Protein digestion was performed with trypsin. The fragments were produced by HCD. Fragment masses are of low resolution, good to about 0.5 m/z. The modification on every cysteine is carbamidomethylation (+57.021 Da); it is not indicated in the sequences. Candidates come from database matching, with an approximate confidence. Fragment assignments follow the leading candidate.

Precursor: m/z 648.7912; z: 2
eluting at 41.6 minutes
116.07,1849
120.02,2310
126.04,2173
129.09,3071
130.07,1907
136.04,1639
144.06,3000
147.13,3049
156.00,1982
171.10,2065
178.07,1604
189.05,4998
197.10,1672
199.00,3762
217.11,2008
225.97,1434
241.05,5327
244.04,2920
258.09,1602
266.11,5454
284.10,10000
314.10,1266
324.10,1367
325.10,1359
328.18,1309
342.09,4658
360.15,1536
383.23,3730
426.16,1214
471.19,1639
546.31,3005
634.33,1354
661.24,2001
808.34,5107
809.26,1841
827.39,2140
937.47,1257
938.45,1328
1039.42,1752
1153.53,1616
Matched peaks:
| m/z | ion |
|---|---|
| 147.13 | y1+ |
| 284.10 | y2+ |
| 383.23 | y3+ |
| 546.31 | y4+ |
| 661.24 | y5+ |
| 808.34 | y6+ |
| 937.47 | y7+ |
| 1153.53 | y9+ |
| 144.06 | b1+ |
| 360.15 | b3+ |
| 129.09 | y1-H2O+ |
| 266.11 | y2-H2O+ |
| 241.05 | b2-H2O+ |
| 342.09 | b3-H2O+ |
| 471.19 | b4-H2O+ |
| 116.07 | a1+ |
| 120.02 | imm F |
| 136.04 | imm Y |
| 809.26 | y6+ iso1 |
Top hit: (+42.01)-TDTEFDYVHK
Chance of being right: 99%
Also possible: none
PTMs: acetylation on the N-terminus
Formula: C58H81N13O21
Theoretical neutral mass: 1295.5670 Da
Mass error: +0.7 ppm
Share of listed intensity explained: 60%
Cleavages seen: 8 of 9
Order not fixed by the main ion series: D2-T3